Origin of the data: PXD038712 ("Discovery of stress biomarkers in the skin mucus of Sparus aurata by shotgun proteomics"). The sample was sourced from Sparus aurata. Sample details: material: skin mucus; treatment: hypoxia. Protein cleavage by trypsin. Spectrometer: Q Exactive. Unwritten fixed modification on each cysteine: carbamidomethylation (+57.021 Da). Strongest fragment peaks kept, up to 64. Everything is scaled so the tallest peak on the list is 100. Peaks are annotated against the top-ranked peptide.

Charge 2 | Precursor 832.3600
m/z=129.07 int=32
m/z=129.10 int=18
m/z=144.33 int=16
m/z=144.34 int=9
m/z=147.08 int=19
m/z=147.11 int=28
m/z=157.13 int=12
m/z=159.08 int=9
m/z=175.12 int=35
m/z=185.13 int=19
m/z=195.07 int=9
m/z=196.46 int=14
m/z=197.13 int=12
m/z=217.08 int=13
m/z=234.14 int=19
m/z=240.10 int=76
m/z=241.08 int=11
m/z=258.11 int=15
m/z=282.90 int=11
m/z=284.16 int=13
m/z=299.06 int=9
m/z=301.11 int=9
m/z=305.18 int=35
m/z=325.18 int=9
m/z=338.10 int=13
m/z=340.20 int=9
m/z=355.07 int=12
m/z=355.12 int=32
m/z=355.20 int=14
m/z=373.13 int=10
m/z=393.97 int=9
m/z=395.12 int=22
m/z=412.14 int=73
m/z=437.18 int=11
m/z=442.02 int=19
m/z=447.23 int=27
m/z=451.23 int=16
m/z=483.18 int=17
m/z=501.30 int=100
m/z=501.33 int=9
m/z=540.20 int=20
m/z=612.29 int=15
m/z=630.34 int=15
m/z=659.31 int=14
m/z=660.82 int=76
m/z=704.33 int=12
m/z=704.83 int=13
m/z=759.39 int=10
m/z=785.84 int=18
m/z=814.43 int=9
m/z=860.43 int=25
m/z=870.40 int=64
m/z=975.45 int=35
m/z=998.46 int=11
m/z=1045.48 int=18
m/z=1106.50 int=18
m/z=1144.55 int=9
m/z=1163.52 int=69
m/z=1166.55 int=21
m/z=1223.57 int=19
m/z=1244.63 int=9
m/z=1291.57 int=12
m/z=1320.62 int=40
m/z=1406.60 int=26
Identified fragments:
* 147.11 = y1 +K
* 234.14 = y2 +S
* 305.18 = y3 +A
* 501.30 = y5 +PV
* 630.34 = y6 +E
* 759.39 = y7 +E
* 860.43 = y8 +T
* 975.45 = y9 +D
* 1106.50 = y10 +M
* 1163.52 = y11 +G
* 1291.57 = y13 +GA
* 1406.60 = y14 +D
* 258.11 = b2 +EQ
* 373.13 = b3 +D
* 129.10 = y1-18
* 240.10 = b2-18
* 241.08 = b2-17
* 355.12 = b3-18
* 412.14 = b4-18
* 483.18 = b5-18
* 540.20 = b6-18
* 129.07 = GA internal
* 159.08 = AS internal
* 197.13 = PV internal
* 217.08 = DT internal
* 301.11 = QDG internal
* 355.20 = PVAS internal
Peptide: EQDGAGMDTEEPVASK
Confidence: firm
Molecular formula: C66H106N18O30S | Precursor mass error: +0.7 ppm | Matched intensity: 53% | Bonds covered: 12 of 15 | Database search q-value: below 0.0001 | From protein: RNA-binding protein PNO1 (PNO1, A0A671X4F2) | Position in protein: 38-53 | Observed mass: 1662.705 Da | Residues whose order the peaks leave open: E1-Q2, G4-A5, P12-V13
Likely co-fragmented peptide: ALASPGPAQPNPDGSQR/2 at m/z 831.91, with y1 175.12, b2 185.13, y4 447.23, y6 659.31, y8 870.40, y9 998.46, y11 1166.55, y12 1223.57, y13 1320.62